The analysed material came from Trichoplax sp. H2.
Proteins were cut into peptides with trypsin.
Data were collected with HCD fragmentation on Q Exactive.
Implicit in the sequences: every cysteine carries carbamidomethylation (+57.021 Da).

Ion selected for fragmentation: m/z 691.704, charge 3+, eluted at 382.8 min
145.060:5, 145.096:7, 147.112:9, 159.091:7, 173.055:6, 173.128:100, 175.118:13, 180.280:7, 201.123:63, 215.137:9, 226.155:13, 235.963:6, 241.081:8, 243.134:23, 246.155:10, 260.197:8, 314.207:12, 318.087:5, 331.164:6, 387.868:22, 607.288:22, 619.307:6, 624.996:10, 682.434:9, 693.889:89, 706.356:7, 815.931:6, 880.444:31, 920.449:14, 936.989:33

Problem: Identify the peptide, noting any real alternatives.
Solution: SLLEEDPKLKDVVMTEAR
Estimated confidence: firm, 99%
Other candidates: none found

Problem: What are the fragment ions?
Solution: y1 at 175.118, y2 at 246.155, y5 at 607.288, y6 at 706.356, y8 at 920.449, y12^2 at 693.889, y14^2 at 815.931, y15^2 at 880.444, y16^2 at 936.989, y16^3 at 624.996, b2 at 201.123, b3 at 314.207, a2 at 173.128, internal LE-CO at 215.137, internal PK at 226.155, internal LE at 243.134